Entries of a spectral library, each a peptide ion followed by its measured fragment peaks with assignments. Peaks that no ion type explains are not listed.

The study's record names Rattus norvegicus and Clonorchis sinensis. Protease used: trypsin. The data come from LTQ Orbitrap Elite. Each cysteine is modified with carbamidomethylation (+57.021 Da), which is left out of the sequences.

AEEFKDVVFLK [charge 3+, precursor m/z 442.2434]
<peaks>
[102.0542,41] <E immonium>
[120.0800,100] <F immonium>
[129.1015,82] <y1-H2O>
[130.0855,36] <y1-NH3>
[147.1120,52] <y1>
[173.0909,58] <a2>
[201.0859,20] <b2>
[260.1950,27] <y2>
[314.1697,22] <int. DVV>
[407.2632,22] <y3>
[720.3196,7] <b6>
[720.4290,8] <y6>
</peaks>
Reliability: near certain